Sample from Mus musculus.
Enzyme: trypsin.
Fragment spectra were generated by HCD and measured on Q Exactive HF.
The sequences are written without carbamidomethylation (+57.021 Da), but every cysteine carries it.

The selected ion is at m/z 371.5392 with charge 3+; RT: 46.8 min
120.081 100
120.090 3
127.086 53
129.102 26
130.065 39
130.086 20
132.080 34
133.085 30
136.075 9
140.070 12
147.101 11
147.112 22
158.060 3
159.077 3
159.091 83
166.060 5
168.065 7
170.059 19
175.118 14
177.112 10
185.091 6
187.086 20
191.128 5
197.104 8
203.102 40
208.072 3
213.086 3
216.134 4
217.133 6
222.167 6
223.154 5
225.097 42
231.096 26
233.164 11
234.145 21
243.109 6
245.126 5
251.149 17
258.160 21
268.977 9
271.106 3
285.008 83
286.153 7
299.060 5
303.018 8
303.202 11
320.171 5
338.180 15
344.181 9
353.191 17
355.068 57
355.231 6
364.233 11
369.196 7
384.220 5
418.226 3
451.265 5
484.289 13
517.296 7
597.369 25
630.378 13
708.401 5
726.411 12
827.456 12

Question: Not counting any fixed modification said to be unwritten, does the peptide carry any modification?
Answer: Modifications to report: none.

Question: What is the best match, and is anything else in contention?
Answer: VWTELIHSK (prob. 99%)

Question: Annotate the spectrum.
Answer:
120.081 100 unknown
120.090 3 unknown
127.086 53 unknown
129.102 26 y1-H2O
130.065 39 unknown
130.086 20 y1-NH3
132.080 34 unknown
133.085 30 unknown
136.075 9 unknown
140.070 12 unknown
147.101 11 unknown
147.112 22 y1
158.060 3 unknown
159.077 3 unknown
159.091 83 imm. W
166.060 5 unknown
168.065 7 unknown
170.059 19 unknown
175.118 14 unknown
177.112 10 unknown
185.091 6 unknown
187.086 20 unknown
191.128 5 unknown
197.104 8 unknown
203.102 40 unknown
208.072 3 unknown
213.086 3 unknown
216.134 4 y2-H2O
217.133 6 unknown
222.167 6 unknown
223.154 5 unknown
225.097 42 unknown
231.096 26 unknown
233.164 11 unknown
234.145 21 y2
243.109 6 unknown
245.126 5 unknown
251.149 17 unknown
258.160 21 a2
268.977 9 unknown
271.106 3 unknown
285.008 83 unknown
286.153 7 b2
299.060 5 unknown
303.018 8 unknown
303.202 11 unknown
320.171 5 int(IHS-H2O)
338.180 15 int(IHS)
344.181 9 int(TEL)
353.191 17 y3-H2O
355.068 57 unknown
355.231 6 unknown
364.233 11 int(LIH)
369.196 7 unknown
384.220 5 unknown
418.226 3 unknown
451.265 5 int(LIHS)
484.289 13 y4
517.296 7 unknown
597.369 25 y5
630.378 13 unknown
708.401 5 y6-H2O
726.411 12 y6
827.456 12 y7
Probable co-eluting peptide: FLSHLVDGVK (3+, m/z 372.21): y3 = 303.202, y4 = 418.226, y5 = 517.296, y6 = 630.378